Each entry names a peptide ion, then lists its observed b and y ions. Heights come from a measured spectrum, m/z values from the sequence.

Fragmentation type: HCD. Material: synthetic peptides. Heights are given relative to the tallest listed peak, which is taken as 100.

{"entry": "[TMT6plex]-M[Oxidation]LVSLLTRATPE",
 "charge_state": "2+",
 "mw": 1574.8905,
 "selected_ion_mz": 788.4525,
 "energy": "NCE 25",
 "mz": [245.113,346.161,377.206,490.290,573.299,580.357,589.358,615.876,666.400,674.347,676.390,714.926,900.515,902.558,987.547,1086.615,1199.699,1331.792],
 "h": [64,6,18,13,3,14,19,12,100,7,5,15,4,5,12,7,7,11],
 "assignment": ["y2","y3","b1","b2","y5","b8^2","b3","b9^2","b10^2","y6","b4","b11^2","y8","b6","y9","y10","y11","b10"]}

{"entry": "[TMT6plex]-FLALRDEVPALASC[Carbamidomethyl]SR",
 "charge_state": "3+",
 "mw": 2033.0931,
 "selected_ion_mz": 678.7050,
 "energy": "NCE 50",
 "mz": [175.119,255.110,262.151,377.239,415.776,422.182,473.290,490.323,509.214,537.811,561.360,580.251,587.345,635.871,671.390,674.444,693.335,764.372,861.425,945.572,960.493,1074.615,1089.536,1204.563],
 "h": [90,16,16,94,9,8,33,82,16,50,100,16,14,18,18,28,15,24,47,6,13,10,9,5],
 "assignment": ["y1","y4^2","y2","b1","b5^2","y3","b6^2","b2","y4","b7^2","b3","y5","b8^2","b9^2","b10^2","b4","y6","y7","y8","b6","y9","b7","y10","y11"]}

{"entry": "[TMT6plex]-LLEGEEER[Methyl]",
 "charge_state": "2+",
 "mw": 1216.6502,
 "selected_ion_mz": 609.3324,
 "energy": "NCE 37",
 "mz": [189.135,318.177,343.254,447.220,456.338,576.262,585.381,633.284,642.402,762.326,771.445,875.411,900.488,1029.530],
 "h": [92,100,55,24,37,2,40,40,18,22,56,52,68,33],
 "assignment": ["y1","y2","b1","y3","b2","y4","b3","y5","b4","y6","b5","y7","b6","b7"]}

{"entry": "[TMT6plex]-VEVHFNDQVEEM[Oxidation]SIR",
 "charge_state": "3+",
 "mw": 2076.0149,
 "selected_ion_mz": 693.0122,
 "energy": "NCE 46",
 "mz": [175.119,288.203,329.239,347.708,375.235,421.242,458.281,478.264,535.777,557.350,599.806,694.409],
 "h": [15,5,15,14,5,2,100,3,8,58,2,10],
 "assignment": ["y1","y2","b1","b4^2","y3","b5^2","b2","b6^2","b7^2","b3","b8^2","b4"]}

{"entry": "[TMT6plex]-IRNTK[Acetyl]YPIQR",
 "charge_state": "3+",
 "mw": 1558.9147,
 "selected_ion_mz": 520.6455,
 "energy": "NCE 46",
 "mz": [175.119,250.181,257.161,303.178,307.203,343.254,357.727,416.262,442.779,499.355,513.314,524.311,572.837,676.378,693.409,714.446,846.483,884.552,947.531,1047.615,1061.574],
 "h": [99,15,8,25,7,18,8,22,94,4,100,46,10,35,4,61,13,12,7,5,8],
 "assignment": ["y1","b2^2","y4^2","y2","b3^2","b1","b4^2","y3","b5^2","b2","y4","b6^2","b7^2","y5","b9^2","b4","y6","b5","y7","b6","y8"]}

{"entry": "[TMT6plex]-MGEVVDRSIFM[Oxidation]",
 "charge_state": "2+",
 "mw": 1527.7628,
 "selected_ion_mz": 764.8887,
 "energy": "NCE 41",
 "mz": [166.053,313.122,361.211,418.232,508.773,547.275,552.289,608.831,646.343,669.339,682.366,745.412,860.439],
 "h": [36,31,49,17,62,100,37,25,95,8,23,55,63],
 "assignment": ["y1","y2","b1","b2","b7^2","b3","b8^2","b9^2","b4","y5","b10^2","b5","b6"]}

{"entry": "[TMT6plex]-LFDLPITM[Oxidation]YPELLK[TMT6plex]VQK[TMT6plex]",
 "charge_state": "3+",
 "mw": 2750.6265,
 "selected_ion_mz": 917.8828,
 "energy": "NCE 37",
 "mz": [343.254,376.276,480.834,490.323,504.334,537.376,593.918,603.403,605.350,706.966,718.434,788.497,815.486,862.015,912.539,928.570,960.661,1017.607,1029.618,1073.745,1074.149,1075.123,1176.654,1186.829,1315.871,1339.717,1412.924,1575.987],
 "h": [27,16,6,11,18,7,13,17,100,34,55,8,5,1,3,10,9,4,6,6,2,1,2,3,2,1,12,1],
 "assignment": ["b1","y1","y4^2","b2","y2","y5^2","y6^2","y3","b3","y8^2","b4","y9^2","b5","y10^2","y11^2","b6","y4","y13^2","b7","y5","y14^2","b14^2","b8","y6","y7","b9","y8","y9"]}

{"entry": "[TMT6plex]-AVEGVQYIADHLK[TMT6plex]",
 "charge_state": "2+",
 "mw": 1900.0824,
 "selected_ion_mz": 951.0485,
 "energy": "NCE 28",
 "mz": [301.207,376.276,400.276,489.360,529.318,586.340,626.419,685.408,686.893,706.872,741.446,800.948,812.483,813.467,925.567,976.530,1088.630,1089.614,1160.651,1216.689,1275.678,1372.779,1412.737,1501.821,1525.821],
 "h": [20,40,29,21,41,8,100,24,8,8,15,7,31,24,18,23,13,17,9,12,76,16,15,14,14],
 "assignment": ["b1","y1","b2","y2","b3","b4","y3","b5","y10^2","b11^2","y4","y12^2","y5","b6","y6","b7","y7","b8","b9","y8","b10","y10","b11","y11","b12"]}

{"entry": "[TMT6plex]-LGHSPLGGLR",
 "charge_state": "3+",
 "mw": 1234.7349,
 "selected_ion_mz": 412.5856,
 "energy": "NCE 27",
 "mz": [175.119,258.169,269.171,306.695,312.687,343.254,345.224,350.211,361.213,400.276,402.246,417.755,446.266,474.777,515.330,531.319,537.335,612.383,624.367,699.415],
 "h": [10,2,99,100,73,4,4,15,10,35,83,7,1,4,43,2,39,92,36,12],
 "assignment": ["y1","y5^2","b3^2","y6^2","b4^2","b1","y3","y7^2","b5^2","b2","y4","b6^2","b7^2","b8^2","y5","b9^2","b3","y6","b4","y7"]}

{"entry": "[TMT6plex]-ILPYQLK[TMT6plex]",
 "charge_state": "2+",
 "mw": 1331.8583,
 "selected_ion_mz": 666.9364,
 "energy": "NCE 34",
 "mz": [343.254,376.276,439.271,456.338,489.360,495.813,553.391,617.418,716.454,780.482,844.513,877.534,957.597,990.619],
 "h": [85,38,8,100,15,10,2,12,6,8,9,100,7,33],
 "assignment": ["b1","y1","y5^2","b2","y2","y6^2","b3","y3","b4","y4","b5","y5","b6","y6"]}